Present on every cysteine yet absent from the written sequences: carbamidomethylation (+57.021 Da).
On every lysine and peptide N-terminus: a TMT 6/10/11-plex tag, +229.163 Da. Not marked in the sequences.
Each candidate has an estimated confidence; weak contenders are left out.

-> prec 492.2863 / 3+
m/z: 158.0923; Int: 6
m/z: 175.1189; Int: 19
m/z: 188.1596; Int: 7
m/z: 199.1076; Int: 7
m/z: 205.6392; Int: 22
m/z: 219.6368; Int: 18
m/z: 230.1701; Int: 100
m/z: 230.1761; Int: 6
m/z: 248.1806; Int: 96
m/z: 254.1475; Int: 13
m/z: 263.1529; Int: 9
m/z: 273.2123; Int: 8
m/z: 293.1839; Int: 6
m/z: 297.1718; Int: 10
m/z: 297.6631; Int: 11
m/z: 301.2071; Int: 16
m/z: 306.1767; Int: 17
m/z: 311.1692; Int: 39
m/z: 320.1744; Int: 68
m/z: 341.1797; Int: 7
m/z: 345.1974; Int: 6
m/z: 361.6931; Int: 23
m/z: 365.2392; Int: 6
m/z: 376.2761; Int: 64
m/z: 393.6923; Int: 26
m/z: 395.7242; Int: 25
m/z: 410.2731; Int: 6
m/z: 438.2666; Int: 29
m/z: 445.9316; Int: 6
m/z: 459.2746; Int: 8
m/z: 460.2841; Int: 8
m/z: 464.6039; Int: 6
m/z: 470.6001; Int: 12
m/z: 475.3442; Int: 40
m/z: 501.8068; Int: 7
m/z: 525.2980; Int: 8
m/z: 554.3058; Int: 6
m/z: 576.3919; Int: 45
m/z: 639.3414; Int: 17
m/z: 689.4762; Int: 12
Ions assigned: 219.6368 -> b2²⁺ | 230.1701 -> intact tag | 254.1475 -> b3-H2O²⁺ | 263.1529 -> b3²⁺ | 273.2123 -> a1 | 301.2071 -> b1 | 311.1692 -> b4-H2O²⁺ | 320.1744 -> b4²⁺ | 376.2761 -> y1 | 393.6923 -> b5²⁺ | 410.2731 -> a2 | 438.2666 -> b2 | 475.3442 -> y2 | 525.2980 -> b3 | 576.3919 -> y3 | 639.3414 -> b4 | 689.4762 -> y4
ID: AHSNM(ox)LTVK (99%)
PTMs: oxidation on M5 | Formula: C58[13C]8H113N15[15N]2O18S | Monoisotopic mass: 1473.8379 Da | Precursor mass error: -0.6 ppm | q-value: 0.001

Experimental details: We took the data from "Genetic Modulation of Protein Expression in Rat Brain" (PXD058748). Source species: Rattus norvegicus. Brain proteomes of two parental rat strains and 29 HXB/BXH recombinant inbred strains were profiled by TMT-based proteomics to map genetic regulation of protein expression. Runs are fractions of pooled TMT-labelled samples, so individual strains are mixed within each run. Experimental condition: material: whole brain. The protein sample was treated with trypsin for digestion. Tandem mass spectra were obtained on Orbitrap Fusion by means of HCD fragmentation.